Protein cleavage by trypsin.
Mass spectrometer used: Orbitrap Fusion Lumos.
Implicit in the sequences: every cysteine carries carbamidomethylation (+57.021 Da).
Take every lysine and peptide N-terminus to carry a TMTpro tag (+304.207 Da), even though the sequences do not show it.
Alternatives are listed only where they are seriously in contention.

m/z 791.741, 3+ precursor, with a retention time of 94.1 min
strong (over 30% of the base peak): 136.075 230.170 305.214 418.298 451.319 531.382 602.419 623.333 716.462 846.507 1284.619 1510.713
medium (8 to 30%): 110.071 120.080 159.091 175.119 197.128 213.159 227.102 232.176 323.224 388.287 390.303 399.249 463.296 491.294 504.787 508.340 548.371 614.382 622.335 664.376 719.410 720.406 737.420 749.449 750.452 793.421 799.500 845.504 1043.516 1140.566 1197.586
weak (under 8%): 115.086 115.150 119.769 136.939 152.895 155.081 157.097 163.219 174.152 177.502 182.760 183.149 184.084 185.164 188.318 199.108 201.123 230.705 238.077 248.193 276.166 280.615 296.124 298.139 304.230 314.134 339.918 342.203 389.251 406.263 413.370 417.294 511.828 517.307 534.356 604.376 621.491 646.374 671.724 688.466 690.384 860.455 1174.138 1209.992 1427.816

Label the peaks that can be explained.
y1 +R 175.12; y2 +T 276.17; y3 +L 389.25; y4 +Q 517.31; y5 +F 664.38; y6 +E 793.42; y8 +SY 1043.52; y9 +P 1140.57; y10 +G 1197.59; y11 +S 1284.62; y13 +PE 1510.71; b1 +L 418.30; b2 +I 531.38; b3 +A 602.42; b4 +N 716.46; b5-CH4SO 799.50; a1 390.30; a4 688.47; int. GP 155.08; int. PE-CO 199.11; int. PE 227.10; int. PES-H2O 296.12; int. PES 314.13; imm F 120.08; imm Y 136.08; tag ion 305.21

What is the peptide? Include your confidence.
LIANM(ox)PESGPSYEFQLTR
Match probability: 0.99
Other contenders: none

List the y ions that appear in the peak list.
y1, y2, y3, y4, y5, y6, y8, y9, y10, y11 and y13.

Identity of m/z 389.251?
At m/z 389.251: y3, corresponding to the last 3 residues (LTR), charge 1+.

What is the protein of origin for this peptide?
ERO1-like protein alpha (Ero1a, Q8R180), residues 416 to 433.

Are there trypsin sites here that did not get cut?
Missed cleavages: none.